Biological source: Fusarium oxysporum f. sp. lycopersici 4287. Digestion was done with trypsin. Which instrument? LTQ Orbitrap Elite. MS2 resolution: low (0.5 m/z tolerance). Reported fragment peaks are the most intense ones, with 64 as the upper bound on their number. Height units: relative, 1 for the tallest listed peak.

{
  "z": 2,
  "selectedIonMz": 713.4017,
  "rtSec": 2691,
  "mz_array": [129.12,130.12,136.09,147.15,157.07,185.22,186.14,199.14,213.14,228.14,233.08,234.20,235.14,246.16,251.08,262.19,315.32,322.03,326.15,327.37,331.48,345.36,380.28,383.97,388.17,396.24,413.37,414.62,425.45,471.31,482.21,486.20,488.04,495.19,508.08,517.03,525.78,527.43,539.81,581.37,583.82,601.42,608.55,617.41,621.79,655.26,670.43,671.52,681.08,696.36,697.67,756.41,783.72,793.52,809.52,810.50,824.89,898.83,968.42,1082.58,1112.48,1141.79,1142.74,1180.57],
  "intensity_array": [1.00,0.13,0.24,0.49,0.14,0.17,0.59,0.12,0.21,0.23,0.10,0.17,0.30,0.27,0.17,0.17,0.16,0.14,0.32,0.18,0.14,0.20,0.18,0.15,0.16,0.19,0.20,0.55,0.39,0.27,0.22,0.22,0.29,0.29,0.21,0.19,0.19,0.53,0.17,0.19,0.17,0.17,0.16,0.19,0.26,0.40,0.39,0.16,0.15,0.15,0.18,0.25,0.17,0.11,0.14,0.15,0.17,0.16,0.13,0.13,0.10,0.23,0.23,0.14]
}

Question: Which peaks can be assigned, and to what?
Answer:
* 147.15 = y1 +K
* 246.16 = y2 +V
* 345.36 = y3 +V
* 670.43 = y6 +PDI
* 783.72 = y7 +I
* 1141.79 = y10 +END
* 157.07 = b2 +VG
* 756.41 = b7
* 968.42 = b9 +PD
* 1180.57 = b11 +IV
* 228.14 = y2-18
* 396.24 = b4-18
* 129.12 = a2
* 671.52 = y6+i

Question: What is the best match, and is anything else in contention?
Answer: VGKENDIPDIVVK (near certain)